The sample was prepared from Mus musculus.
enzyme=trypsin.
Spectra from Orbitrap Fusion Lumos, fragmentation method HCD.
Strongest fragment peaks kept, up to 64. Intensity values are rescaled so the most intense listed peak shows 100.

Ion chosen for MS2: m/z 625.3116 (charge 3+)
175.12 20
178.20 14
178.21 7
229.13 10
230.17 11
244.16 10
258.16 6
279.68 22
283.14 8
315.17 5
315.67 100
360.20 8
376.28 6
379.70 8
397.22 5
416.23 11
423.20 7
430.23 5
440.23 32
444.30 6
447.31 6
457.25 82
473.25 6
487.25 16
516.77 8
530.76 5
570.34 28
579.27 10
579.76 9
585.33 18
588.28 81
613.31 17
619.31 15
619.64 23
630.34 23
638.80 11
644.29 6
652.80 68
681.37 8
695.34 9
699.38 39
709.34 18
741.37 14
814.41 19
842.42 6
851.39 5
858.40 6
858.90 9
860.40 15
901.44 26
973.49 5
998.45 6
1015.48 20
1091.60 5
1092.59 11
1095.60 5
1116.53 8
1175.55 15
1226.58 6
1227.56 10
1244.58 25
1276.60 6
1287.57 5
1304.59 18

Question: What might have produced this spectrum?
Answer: (+229.16)-REDQTNSDELPGQR
How sure: confident, 99%

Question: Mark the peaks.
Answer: [(175.12, "y1"), (360.20, "y3"), (457.25, "y4"), (229.13, "y4²⁺"), (570.34, "y5"), (699.38, "y6"), (814.41, "y7"), (901.44, "y8"), (1015.48, "y9"), (1116.53, "y10"), (1244.58, "y11"), (258.16, "b2²⁺"), (630.34, "b3"), (315.67, "b3²⁺"), (379.70, "b4²⁺"), (430.23, "b5²⁺"), (973.49, "b6"), (487.25, "b6²⁺"), (530.76, "b7²⁺"), (1175.55, "b8"), (588.28, "b8²⁺"), (1304.59, "b9"), (652.80, "b9²⁺"), (709.34, "b10²⁺"), (440.23, "y4-NH3"), (681.37, "y6-H2O"), (998.45, "y9-NH3"), (1226.58, "y11-H2O"), (1227.56, "y11-NH3"), (613.31, "b3-NH3"), (741.37, "b4-NH3"), (842.42, "b5-NH3"), (579.27, "b8-H2O²⁺"), (579.76, "b8-NH3²⁺"), (1287.57, "b9-NH3"), (644.29, "b9-NH3²⁺"), (1276.60, "a9"), (619.31, "precursor-H2O³⁺"), (619.64, "precursor-NH3³⁺"), (283.14, "internal PGQ"), (230.17, "intact tag")]

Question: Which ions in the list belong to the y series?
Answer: y1, y3, y4, y5, y6, y7, y8, y9, y10 and y11.

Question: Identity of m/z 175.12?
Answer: m/z: 175.12 | Ion: y1 | Description: the last residue (R), charge 1+